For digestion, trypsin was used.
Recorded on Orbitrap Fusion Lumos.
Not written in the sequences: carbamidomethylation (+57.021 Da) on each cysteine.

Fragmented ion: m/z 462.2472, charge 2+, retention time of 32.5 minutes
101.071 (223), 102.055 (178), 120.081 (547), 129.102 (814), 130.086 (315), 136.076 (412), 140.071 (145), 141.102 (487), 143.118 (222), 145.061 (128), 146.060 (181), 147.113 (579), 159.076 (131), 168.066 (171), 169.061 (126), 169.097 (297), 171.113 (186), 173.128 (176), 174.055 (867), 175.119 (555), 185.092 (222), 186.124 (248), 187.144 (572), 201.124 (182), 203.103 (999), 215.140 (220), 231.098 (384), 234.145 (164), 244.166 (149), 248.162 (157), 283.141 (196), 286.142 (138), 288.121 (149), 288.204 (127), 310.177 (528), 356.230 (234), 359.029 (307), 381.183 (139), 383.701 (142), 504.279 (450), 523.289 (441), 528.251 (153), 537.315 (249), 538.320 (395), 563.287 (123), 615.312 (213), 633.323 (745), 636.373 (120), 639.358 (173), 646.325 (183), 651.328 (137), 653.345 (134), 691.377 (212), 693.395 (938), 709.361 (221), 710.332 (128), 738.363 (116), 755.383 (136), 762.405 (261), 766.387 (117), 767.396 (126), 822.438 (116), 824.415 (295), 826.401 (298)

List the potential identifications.
TEGLGGVYK, probability 99%

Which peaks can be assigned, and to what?
y1	147.113
y2	310.177
y5	523.289
y6	636.373
y7	693.395
y8	822.438
b2	231.098
b3	288.121
y1-H2O	129.102
y1-NH3	130.086
a2	203.103
imm. E	102.055
imm. Y	136.076

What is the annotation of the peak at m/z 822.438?
m/z 822.438 is assigned as y8, that is, the last 8 residues (EGLGGVYK), charge 1+.

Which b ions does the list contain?
b2 and b3.